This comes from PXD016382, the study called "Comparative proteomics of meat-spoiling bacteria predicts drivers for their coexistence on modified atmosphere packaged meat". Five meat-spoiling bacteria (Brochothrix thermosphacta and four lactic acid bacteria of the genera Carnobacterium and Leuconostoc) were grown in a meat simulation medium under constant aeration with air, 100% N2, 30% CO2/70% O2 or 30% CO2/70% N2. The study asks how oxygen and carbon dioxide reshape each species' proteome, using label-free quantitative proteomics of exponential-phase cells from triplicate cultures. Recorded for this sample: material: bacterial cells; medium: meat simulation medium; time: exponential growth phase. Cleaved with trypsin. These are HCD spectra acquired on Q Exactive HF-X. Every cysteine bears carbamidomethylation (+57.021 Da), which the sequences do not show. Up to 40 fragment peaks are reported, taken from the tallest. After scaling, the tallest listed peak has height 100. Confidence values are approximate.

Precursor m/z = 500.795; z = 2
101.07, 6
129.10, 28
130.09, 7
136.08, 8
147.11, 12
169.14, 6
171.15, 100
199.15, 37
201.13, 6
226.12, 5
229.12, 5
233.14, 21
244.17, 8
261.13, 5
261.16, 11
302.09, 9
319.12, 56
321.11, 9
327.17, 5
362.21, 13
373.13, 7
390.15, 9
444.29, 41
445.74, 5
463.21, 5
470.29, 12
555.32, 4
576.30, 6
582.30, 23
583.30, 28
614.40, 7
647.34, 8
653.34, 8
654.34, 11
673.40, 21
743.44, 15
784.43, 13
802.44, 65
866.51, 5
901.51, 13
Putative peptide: VVETQPSIK, 99%
Chemical formula: C44H77N11O15
Calculated monoisotopic mass: 999.5601 Da
Backbone bonds with an ion: 5 of 8
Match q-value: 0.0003
Protein's organism: Brochothrix thermosphacta
Peak labels: [(101.07, "Q immonium"), (129.10, "y1-H2O"), (130.09, "y1-NH3"), (147.11, "y1"), (171.15, "a2"), (199.15, "b2"), (201.13, "int(SI)"), (226.12, "int(QP)"), (229.12, "int(VE)"), (327.17, "int(TQP)"), (444.29, "y4"), (555.32, "y5-NH3"), (673.40, "y6"), (784.43, "y7-H2O"), (802.44, "y7"), (901.51, "y8")]